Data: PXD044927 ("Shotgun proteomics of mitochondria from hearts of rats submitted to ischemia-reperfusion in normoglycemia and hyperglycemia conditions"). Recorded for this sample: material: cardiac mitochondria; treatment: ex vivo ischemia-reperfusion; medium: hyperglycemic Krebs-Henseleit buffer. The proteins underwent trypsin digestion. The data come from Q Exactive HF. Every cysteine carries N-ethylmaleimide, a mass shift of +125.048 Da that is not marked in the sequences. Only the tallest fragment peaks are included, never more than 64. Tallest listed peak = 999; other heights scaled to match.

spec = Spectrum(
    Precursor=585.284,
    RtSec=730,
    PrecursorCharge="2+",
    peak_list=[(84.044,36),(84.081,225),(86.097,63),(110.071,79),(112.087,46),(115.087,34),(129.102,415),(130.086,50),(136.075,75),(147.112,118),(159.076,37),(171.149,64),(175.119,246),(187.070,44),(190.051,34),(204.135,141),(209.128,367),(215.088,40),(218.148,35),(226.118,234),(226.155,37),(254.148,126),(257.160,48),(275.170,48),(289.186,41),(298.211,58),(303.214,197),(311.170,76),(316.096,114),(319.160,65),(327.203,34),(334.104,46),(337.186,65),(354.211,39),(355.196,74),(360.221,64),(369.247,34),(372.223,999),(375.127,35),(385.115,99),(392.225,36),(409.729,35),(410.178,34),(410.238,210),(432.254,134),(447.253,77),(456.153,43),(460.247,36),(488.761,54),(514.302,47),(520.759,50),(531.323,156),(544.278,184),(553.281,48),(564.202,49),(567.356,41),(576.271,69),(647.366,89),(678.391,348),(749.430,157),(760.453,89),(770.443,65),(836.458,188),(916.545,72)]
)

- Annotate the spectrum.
  678.391,y5
175.119,y1
84.081,imm K-NH3
303.214,y2
836.458,y7
749.430,y6
531.323,y4
432.254,y3
316.096,b3-H2O
576.271,precursor-H2O++
488.761,y9-CH4SO++
520.759,y9++
553.281,precursor-CH4SO++
514.302,y4-NH3
112.087,imm R-NH3
334.104,b3
187.070,b2
159.076,a2
84.044,imm E-H2O
409.729,y7-H2O++

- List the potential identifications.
    EGM[Oxidation]SAFVEKR, probability 0.99

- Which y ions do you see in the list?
  y1, y2, y3, y4, y5, y6, y7 and y9.

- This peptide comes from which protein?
  Enoyl-CoA hydratase, mitochondrial (Echs1, P14604), residues 274 to 283.

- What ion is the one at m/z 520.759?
  m/z 520.759, ion y9++, the last 9 residues (GMSAFVEKR), charge 2+.